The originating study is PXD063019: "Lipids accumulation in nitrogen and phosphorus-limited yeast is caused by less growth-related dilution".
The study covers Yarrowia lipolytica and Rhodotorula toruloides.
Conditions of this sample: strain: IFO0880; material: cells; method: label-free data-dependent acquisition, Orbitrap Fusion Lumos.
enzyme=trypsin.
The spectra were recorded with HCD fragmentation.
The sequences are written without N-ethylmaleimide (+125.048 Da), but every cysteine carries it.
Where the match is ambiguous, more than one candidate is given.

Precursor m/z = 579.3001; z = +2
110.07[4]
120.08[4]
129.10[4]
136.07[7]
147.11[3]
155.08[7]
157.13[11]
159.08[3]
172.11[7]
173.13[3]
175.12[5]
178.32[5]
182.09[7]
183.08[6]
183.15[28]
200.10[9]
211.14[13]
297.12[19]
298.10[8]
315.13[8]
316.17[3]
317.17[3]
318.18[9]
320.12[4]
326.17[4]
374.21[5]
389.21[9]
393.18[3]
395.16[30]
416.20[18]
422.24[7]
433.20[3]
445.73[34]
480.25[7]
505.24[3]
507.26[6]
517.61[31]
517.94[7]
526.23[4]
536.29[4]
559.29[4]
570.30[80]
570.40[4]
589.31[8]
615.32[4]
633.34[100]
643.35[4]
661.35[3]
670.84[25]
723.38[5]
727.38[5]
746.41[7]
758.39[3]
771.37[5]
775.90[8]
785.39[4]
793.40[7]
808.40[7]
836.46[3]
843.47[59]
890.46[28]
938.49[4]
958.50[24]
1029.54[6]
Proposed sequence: QADPLPFAGGGK
Certainty: 99%
Alternatives: none
Modified residues: none | Molecular formula: C52H80N14O16 | Calculated monoisotopic mass: 1156.5877 Da | Mass error: -1.7 ppm | Matched intensity: 61% | Bond coverage: 9 of 11 | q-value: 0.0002
Assignments:
110.07[4] unknown
120.08[4] imm. F
129.10[4] y1-H2O
136.07[7] unknown
147.11[3] y1
155.08[7] unknown
157.13[11] unknown
159.08[3] unknown
172.11[7] a2
173.13[3] unknown
175.12[5] unknown
178.32[5] unknown
182.09[7] b2-H2O
183.08[6] b2-NH3
183.15[28] internal-PL-CO
200.10[9] b2
211.14[13] internal-PL
297.12[19] b3-H2O
298.10[8] b3-NH3
315.13[8] b3
316.17[3] internal-PFA
317.17[3] y7++
318.18[9] y4
320.12[4] unknown
326.17[4] internal-DPL
374.21[5] unknown
389.21[9] y5
393.18[3] unknown
395.16[30] b4-NH3
416.20[18] unknown
422.24[7] y9++
433.20[3] unknown
445.73[34] unknown
480.25[7] unknown
505.24[3] unknown
507.26[6] b5-H2O
517.61[31] unknown
517.94[7] unknown
526.23[4] unknown
536.29[4] y6
559.29[4] unknown
570.30[80] parent-H2O++
570.40[4] unknown
589.31[8] unknown
615.32[4] unknown
633.34[100] y7
643.35[4] unknown
661.35[3] unknown
670.84[25] unknown
723.38[5] unknown
727.38[5] unknown
746.41[7] y8
758.39[3] unknown
771.37[5] unknown
775.90[8] unknown
785.39[4] unknown
793.40[7] unknown
808.40[7] unknown
836.46[3] unknown
843.47[59] y9
890.46[28] unknown
938.49[4] unknown
958.50[24] y10
1029.54[6] y11